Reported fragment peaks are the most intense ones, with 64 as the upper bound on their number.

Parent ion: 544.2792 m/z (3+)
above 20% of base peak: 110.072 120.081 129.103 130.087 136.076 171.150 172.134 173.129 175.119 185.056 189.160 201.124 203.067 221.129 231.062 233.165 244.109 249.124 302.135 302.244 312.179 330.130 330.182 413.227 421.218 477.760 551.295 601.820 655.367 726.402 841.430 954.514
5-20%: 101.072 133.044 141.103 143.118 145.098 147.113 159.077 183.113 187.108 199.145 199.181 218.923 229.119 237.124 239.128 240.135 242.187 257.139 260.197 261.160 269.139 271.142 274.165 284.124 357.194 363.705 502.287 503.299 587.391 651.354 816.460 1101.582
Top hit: DDVVTFIDAK(gg)THR
Conf.: 0.99
Error: +2.9 ppm
Intensity explained: 60%
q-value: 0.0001
From protein: THO complex subunit 3 (THOC3, Q96J01)
Taxon: Homo sapiens
Measured neutral mass: 1629.816 Da
Interpreted peaks: 175.119 [y1] | 312.179 [y2] | 413.227 [y3] | 655.367 [y4] | 726.402 [y5] | 363.705 [y5^2] | 841.430 [y6] | 421.218 [y6^2] | 954.514 [y7] | 477.760 [y7^2] | 1101.582 [y8] | 551.295 [y8^2] | 601.820 [y9^2] | 651.354 [y10^2] | 231.062 [b2] | 330.130 [b3] | 203.067 [a2] | 302.135 [a3] | 171.150 [int VV-CO] | 173.129 [int VT-CO] | 183.113 [int VT-H2O] | 199.145 [int VV] | 201.124 [int VT] | 221.129 [int TF-CO] | 229.119 [int ID] | 233.165 [int FI-CO] | 249.124 [int TF] | 261.160 [int FI] | 110.072 [imm. H] | 120.081 [imm. F]

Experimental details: The material is from Homo sapiens. Recorded for this sample: strain: U2OS; material: cells; treatment: MG132 (proteasome inhibitor); dose: 10 µM; time: 4 h; medium: DMEM with 10% fetal bovine serum; extract: diGly (K-ε-GG) antibody enrichment; fraction: pool P1. The protease used was trypsin. Instrument = Q Exactive; fragmentation = HCD.